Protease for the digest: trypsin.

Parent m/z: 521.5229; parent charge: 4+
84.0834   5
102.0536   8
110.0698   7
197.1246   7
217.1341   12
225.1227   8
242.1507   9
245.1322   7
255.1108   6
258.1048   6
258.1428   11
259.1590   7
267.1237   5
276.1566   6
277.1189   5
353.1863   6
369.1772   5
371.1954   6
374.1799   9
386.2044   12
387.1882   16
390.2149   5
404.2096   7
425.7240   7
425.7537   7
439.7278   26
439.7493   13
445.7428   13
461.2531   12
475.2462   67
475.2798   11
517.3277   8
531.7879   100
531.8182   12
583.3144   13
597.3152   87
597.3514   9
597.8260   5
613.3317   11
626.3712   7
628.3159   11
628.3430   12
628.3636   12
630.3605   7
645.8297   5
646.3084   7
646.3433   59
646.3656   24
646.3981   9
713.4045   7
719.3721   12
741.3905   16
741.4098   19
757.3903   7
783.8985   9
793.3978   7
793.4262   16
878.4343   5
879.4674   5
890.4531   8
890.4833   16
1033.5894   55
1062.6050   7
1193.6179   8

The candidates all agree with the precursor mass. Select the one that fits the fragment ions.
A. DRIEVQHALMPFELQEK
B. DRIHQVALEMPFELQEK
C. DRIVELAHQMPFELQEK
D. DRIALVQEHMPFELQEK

Candidate A: DRIEVQHALMPFELQEK.

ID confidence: very high
Marked peaks: 276.1566 [y2]; 404.2096 [y3]; 259.1590 [y4++]; 646.3433 [y5]; 793.3978 [y6]; 890.4531 [y7]; 445.7428 [y7++]; 613.3317 [b5]; 741.3905 [b6]; 371.1954 [b6++]; 878.4343 [b7]; 439.7278 [b7++]; 475.2462 [b8++]; 1062.6050 [b9]; 531.7879 [b9++]; 1193.6179 [b10]; 597.3152 [b10++]; 645.8297 [b11++]; 719.3721 [b12++]; 783.8985 [b13++]; 646.3084 [b16+++]; 258.1428 [y2-H2O]; 386.2044 [y3-H2O]; 387.1882 [y3-NH3]; 628.3430 [y5-H2O]; 255.1108 [b2-NH3]; 713.4045 [a6]; 217.1341 [int LM-CO]; 242.1507 [int LQ]; 245.1322 [int LM]; 258.1048 [int QE]; 277.1189 [int FE]; 84.0834 [K-NH3 immonium]; 102.0536 [E immonium]; 110.0698 [H immonium]; 597.8260 [b10++ iso1]